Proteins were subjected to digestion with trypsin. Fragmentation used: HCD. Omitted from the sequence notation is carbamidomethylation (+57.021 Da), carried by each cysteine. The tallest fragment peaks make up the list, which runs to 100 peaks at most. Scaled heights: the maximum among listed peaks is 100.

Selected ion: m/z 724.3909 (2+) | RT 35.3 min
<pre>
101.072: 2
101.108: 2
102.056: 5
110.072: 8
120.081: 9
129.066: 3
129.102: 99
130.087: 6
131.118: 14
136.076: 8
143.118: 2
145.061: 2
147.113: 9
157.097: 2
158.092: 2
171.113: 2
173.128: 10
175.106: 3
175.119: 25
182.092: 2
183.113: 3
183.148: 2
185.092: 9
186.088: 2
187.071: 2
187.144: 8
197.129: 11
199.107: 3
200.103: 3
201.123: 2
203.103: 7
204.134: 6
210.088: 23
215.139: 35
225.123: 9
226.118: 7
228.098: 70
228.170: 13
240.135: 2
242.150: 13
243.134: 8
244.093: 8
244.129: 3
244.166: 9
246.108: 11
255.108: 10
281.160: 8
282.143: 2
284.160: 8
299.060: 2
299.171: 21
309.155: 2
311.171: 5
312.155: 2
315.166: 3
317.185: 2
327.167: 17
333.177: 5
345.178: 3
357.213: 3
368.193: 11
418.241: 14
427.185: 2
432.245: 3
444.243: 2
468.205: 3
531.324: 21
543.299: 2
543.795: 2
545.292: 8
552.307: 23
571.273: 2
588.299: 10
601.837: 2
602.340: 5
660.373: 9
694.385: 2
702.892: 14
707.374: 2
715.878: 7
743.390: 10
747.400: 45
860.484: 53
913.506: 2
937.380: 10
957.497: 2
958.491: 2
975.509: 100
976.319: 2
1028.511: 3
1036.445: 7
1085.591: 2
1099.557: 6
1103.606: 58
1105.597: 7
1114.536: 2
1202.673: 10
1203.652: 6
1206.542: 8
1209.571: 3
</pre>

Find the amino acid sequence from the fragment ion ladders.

At charge 2+, a precursor m/z of 724.3909 gives a neutral mass of 1446.767 Da.

y ladder, read from the C-terminal end, beginning with water plus a proton (19.018):
y1 175.119: +156.101 = R
y(n) 418.241: +243.122 = a gap (could be D + K, or R + S, in either order)
y(n) 531.324: +113.083 = L/I
y(n) 660.373: +129.049 = E
y(n) 747.400: +87.027 = S
y(n) 860.484: +113.084 = L/I
y(n) 975.509: +115.025 = D
y(n) 1103.606: +128.097 = K
y(n) 1202.673: +99.067 = V
Difference between MH+ and the last y ion: 245.10 = a gap (could be M + N, in either order)

With a proton (1.007) as the starting point, the b ladder from the N-terminus reads:
b(n) 145.061: +144.054 = a gap (could be G + S, in either order)
b(n) 246.108: +101.047 = T
b(n) 345.178: +99.070 = V
b(n) 588.299: +243.121 = a gap (could be D + K, or R + S, in either order)

Result: <144.054>TVKDLSEL<243.122>R, incomplete where a mass is shown. L stands for leucine or isoleucine, which have the same mass.

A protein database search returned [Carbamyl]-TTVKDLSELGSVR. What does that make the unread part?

144.054 Da is [Carbamyl]-T, whose residues add up to 144.053.
243.122 Da is GSV, whose residues add up to 243.122.
Calculated mass 1446.768 Da; observed 1446.767 Da.

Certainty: 99%
Fragment ions: imm K 101.108, imm E 102.056, int. LG-CO 143.118, b1 145.061, y1-NH3 158.092, int. LG 171.113, int. TV-CO 173.128, y1 175.119, int. TV-H2O 183.113, int. TV 201.123, int. EL-CO 215.139, int. EL-H2O 225.123, b2-H2O 228.098, int. VK 228.170, int. EL 243.134, int. KD 244.129, b2 246.108, a3 317.185, b3-H2O 327.167, b3 345.178, int. KDL 357.213, y4 418.241, int. TVKD 444.243, y5 531.324, y10-H2O++ 543.299, y10-NH3++ 543.795, y10++ 552.307, b5-NH3 571.273, b5 588.299, y11++ 601.837, y6 660.373, precursor-NH3++ 715.878, y7 747.400, y8 860.484, y9-H2O 957.497, y9-NH3 958.491, y9 975.509, y10-H2O 1085.591, y10 1103.606, y11 1202.673